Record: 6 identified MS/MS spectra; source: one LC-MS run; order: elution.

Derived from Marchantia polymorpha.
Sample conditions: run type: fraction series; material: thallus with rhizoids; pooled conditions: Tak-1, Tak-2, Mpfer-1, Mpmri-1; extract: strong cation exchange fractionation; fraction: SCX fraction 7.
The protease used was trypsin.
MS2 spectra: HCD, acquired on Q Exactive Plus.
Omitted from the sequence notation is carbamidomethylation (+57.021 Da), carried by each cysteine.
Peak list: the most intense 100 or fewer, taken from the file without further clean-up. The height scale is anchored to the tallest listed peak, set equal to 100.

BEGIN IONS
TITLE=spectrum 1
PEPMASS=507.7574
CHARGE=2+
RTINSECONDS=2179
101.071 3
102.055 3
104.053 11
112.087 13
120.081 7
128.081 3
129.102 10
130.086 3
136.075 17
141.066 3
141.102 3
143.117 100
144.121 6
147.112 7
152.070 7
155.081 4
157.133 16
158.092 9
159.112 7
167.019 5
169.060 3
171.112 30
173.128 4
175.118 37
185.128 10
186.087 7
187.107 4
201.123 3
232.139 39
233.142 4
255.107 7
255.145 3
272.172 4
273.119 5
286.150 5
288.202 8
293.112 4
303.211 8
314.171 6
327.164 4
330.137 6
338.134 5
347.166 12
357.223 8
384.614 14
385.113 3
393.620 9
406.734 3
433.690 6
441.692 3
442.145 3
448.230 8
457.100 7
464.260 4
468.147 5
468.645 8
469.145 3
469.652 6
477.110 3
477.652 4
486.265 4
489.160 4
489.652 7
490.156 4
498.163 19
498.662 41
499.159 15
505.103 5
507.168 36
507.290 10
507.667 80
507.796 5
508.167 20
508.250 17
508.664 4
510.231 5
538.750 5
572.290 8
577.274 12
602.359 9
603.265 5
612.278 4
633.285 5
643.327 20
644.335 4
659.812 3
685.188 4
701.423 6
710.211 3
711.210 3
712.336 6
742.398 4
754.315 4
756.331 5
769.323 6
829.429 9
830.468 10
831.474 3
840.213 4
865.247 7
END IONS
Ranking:
1. ANSVAWNPR (very likely, 90%)
Modified residues: none | Molecular formula: C44H67N15O13 | Species: Marchantia polymorpha
Interpreted peaks: 175.12 is y1, 272.17 is y2, 572.29 is y4, 643.33 is y5, 742.40 is y6, 829.43 is y7, 186.09 is b2, 273.12 is b3, 255.15 is y2-17, 169.06 is b2-17, 255.11 is b3-18, 612.28 is b6-17, 158.09 is a2, 112.09 is imm R-17, 644.34 is y5+i

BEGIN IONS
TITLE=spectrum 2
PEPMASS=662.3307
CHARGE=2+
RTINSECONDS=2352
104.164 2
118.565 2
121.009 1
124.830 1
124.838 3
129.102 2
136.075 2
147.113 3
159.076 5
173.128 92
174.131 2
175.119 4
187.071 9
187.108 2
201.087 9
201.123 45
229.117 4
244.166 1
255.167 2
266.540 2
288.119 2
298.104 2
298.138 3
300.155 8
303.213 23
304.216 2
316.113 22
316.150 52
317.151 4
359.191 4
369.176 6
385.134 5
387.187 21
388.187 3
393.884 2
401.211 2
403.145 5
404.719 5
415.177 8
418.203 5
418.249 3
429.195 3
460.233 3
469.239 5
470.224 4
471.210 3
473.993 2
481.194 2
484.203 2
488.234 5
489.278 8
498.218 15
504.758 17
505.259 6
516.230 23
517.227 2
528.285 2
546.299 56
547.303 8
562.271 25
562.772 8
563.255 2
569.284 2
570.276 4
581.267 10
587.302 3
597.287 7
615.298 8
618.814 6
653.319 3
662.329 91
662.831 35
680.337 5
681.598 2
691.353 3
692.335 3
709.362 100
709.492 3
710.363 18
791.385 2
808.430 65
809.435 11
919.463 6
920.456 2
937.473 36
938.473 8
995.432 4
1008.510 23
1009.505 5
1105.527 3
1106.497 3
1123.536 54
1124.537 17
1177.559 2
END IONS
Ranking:
1. SLDAEVYGADRK (near certain, 99%)
Modified residues: none | Molecular formula: C56H90N16O21 | Species: Marchantia polymorpha
Interpreted peaks: 147.11 is y1, 303.21 is y2, 489.28 is y4, 546.30 is y5, 709.36 is y6, 808.43 is y7, 404.72 is y7(2+), 937.47 is y8, 469.24 is y8(2+), 1008.51 is y9, 504.76 is y9(2+), 1123.54 is y10, 562.27 is y10(2+), 618.81 is y11(2+), 201.12 is b2, 316.15 is b3, 387.19 is b4, 516.23 is b5, 615.30 is b6, 129.10 is y1-18, 401.21 is y3-17, 528.29 is y5-18, 691.35 is y6-18, 692.34 is y6-17, 919.46 is y8-18, 460.23 is y8-18(2+), 1105.53 is y10-18, 298.14 is b3-18, 369.18 is b4-18, 498.22 is b5-18, 597.29 is b6-18, 173.13 is a2, 359.19 is a4, 488.23 is a5, 587.30 is a6, 653.32 is precursor-18(2+), 662.33 is precursor(2+), 159.08 is internal-DA-28, 187.07 is internal-DA, 201.09 is internal-AE, 229.12 is internal-LD, 298.10 is internal-DAE-18, 300.16 is internal-LDA, 316.11 is internal-DAE, 429.20 is internal-LDAE, 136.08 is imm Y, 174.13 is a2+i, 304.22 is y2+i, 317.15 is b3+i, 388.19 is b4+i, 505.26 is y9(2+)+i, 547.30 is y5+i, 562.77 is y10(2+)+i, 662.83 is precursor(2+)+i, 710.36 is y6+i, 809.44 is y7+i, 938.47 is y8+i, 1009.51 is y9+i, 1124.54 is y10+i

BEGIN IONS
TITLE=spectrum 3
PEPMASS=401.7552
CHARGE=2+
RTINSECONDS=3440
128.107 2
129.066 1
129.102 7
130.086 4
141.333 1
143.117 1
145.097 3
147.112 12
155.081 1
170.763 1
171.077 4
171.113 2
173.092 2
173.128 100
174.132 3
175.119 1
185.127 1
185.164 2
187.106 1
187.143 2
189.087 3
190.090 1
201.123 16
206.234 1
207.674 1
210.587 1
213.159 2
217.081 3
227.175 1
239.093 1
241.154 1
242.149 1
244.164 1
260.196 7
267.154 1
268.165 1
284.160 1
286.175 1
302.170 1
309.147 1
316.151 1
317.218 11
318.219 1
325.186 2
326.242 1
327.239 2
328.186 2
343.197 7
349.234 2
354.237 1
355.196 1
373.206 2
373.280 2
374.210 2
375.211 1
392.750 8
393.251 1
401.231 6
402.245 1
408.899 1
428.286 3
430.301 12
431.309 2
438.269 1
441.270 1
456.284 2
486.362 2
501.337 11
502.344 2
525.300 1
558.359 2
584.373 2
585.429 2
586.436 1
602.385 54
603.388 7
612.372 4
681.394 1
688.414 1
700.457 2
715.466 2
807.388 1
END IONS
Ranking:
1. SLTALGLK (near certain, 99%)
Modified residues: none | Molecular formula: C36H67N9O11
Interpreted peaks: 147.11 is y1, 260.20 is y2, 317.22 is y3, 430.30 is y4, 501.34 is y5, 602.39 is y6, 715.47 is y7, 201.12 is b2, 302.17 is b3, 373.21 is b4, 129.10 is y1-18, 130.09 is y1-17, 584.37 is y6-18, 349.23 is y7-18(2+), 284.16 is b3-18, 355.20 is b4-18, 525.30 is b6-18, 173.13 is a2, 392.75 is precursor-18(2+), 143.12 is internal-LG-28, 145.10 is internal-TA-28, 155.08 is internal-TA-18, 171.11 is internal-LG, 173.09 is internal-TA, 185.13 is internal-AL, 242.15 is internal-ALG, 268.17 is internal-LTA-18, 286.18 is internal-LTA, 343.20 is internal-TALG, 174.13 is a2+i, 318.22 is y3+i, 393.25 is precursor-18(2+)+i, 431.31 is y4+i, 502.34 is y5+i, 603.39 is y6+i

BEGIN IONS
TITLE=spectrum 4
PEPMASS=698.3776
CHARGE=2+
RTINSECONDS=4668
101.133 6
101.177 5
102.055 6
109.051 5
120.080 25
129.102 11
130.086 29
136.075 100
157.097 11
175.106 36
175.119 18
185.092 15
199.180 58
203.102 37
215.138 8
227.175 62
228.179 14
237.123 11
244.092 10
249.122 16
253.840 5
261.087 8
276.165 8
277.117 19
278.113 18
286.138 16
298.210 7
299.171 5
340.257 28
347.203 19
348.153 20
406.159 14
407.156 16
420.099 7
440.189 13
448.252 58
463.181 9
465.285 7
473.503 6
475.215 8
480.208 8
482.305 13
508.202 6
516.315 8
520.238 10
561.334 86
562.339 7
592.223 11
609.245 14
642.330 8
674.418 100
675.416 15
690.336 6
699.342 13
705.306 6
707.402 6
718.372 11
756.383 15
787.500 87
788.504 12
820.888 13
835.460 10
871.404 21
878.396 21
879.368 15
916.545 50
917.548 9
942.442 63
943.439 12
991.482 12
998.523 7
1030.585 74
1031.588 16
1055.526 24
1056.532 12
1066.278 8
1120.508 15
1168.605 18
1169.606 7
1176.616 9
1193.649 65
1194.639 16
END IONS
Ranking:
1. TTYNELLLTATR (near certain, 99%)
Modified residues: none | Molecular formula: C61H102N16O21
Interpreted peaks: 175.12 is y1, 276.17 is y2, 347.20 is y3, 448.25 is y4, 561.33 is y5, 674.42 is y6, 787.50 is y7, 916.55 is y8, 1030.59 is y9, 1193.65 is y10, 203.10 is b2, 480.21 is b4, 609.25 is b5, 1176.62 is y10-17, 185.09 is b2-18, 348.15 is b3-18, 463.18 is b4-17, 592.22 is b5-17, 705.31 is b6-17, 175.11 is a2, 199.18 is internal-LL-28, 215.14 is internal-LT, 227.18 is internal-LL, 244.09 is internal-NE, 278.11 is internal-YN, 340.26 is internal-LLL, 407.16 is internal-YNE, 508.20 is internal-TYNE, 520.24 is internal-YNEL, 102.06 is imm E, 136.08 is imm Y, 228.18 is internal-LL+i, 562.34 is y5+i, 675.42 is y6+i, 788.50 is y7+i, 917.55 is y8+i, 1031.59 is y9+i

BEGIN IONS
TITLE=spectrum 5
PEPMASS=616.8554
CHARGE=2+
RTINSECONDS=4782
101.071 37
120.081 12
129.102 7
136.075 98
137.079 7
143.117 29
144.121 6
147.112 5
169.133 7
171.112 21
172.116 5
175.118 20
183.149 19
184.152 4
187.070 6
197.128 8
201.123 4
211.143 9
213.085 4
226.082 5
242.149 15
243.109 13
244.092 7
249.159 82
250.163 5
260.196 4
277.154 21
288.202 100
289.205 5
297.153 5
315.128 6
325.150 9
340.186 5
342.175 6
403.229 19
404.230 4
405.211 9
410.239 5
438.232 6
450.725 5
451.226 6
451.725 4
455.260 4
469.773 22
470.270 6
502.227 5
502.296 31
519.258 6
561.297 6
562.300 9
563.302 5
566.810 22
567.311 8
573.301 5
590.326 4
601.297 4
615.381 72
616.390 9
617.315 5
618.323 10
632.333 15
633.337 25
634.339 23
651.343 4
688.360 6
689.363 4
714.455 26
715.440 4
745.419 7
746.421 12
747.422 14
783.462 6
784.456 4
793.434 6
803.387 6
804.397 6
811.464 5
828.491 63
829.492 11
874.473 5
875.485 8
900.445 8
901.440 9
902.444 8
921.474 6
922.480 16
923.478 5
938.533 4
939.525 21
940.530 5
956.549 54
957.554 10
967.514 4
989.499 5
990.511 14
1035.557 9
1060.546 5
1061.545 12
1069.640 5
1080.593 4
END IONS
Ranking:
1. YLQNVIVDLR (near certain, 99%)
Modified residues: none | Molecular formula: C56H93N15O16
Interpreted peaks: 175.12 is y1, 288.20 is y2, 403.23 is y3, 502.30 is y4, 714.46 is y6, 828.49 is y7, 956.55 is y8, 1069.64 is y9, 277.15 is b2, 405.21 is b3, 519.26 is b4, 811.46 is y7-17, 938.53 is y8-18, 939.53 is y8-17, 469.77 is y8-18(2+), 502.23 is b4-17, 601.30 is b5-17, 249.16 is a2, 243.11 is internal-QN, 342.18 is internal-QNV, 455.26 is internal-LQNV, 101.07 is imm Q, 136.08 is imm Y, 137.08 is imm Y+i, 250.16 is a2+i, 289.21 is y2+i, 404.23 is y3+i, 470.27 is y8-18(2+)+i, 829.49 is y7+i, 940.53 is y8-17+i, 957.55 is y8+i
Another precursor seems to contribute: GIADQIASAVER [z=2] - 171.11 is b2, 242.15 is b3, 561.30 is y5, 632.33 is y6, 745.42 is y7

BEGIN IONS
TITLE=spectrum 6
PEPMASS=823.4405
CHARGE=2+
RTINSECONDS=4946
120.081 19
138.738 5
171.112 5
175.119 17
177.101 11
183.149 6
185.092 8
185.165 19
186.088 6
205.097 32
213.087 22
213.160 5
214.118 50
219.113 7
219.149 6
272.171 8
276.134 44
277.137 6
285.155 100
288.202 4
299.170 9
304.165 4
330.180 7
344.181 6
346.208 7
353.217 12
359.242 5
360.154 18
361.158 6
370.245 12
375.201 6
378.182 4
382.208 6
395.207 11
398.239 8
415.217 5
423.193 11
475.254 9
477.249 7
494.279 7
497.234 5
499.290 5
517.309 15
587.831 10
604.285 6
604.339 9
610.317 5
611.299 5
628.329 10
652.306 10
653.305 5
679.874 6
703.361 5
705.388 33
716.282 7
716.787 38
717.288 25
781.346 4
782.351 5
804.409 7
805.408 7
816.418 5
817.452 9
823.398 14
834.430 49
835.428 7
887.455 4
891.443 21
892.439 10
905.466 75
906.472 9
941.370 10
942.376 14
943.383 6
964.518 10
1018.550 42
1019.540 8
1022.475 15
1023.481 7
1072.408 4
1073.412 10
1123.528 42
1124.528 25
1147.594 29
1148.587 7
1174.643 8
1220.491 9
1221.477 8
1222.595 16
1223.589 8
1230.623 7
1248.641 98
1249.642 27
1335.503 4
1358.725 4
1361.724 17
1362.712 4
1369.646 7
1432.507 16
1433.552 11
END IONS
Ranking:
1. VNAITELAETSGTALR (near certain, 99%)
Modified residues: none | Molecular formula: C69H120N20O26
Interpreted peaks: 175.12 is y1, 288.20 is y2, 359.24 is y3, 517.31 is y5, 604.34 is y6, 705.39 is y7, 834.43 is y8, 905.47 is y9, 1018.55 is y10, 1147.59 is y11, 1248.64 is y12, 1361.72 is y13, 214.12 is b2, 285.16 is b3, 398.24 is b4, 499.29 is b5, 628.33 is b6, 816.42 is y8-18, 887.46 is y9-18, 1230.62 is y12-18, 610.32 is b6-18, 611.30 is b6-17, 370.25 is a4, 186.09 is internal-NA, 299.17 is internal-NAI, 344.18 is internal-ITE, 415.22 is internal-AITE, 835.43 is y8+i, 906.47 is y9+i, 1148.59 is y11+i, 1249.64 is y12+i
Another precursor seems to contribute: GFAFVTMSTVEEAQK [z=2] - 205.10 is b2, 276.13 is b3, 346.21 is y3, 475.25 is y4, 703.36 is y6, 804.41 is y7, 891.44 is y8, 1022.48 is y9, 1123.53 is y10, 1222.60 is y11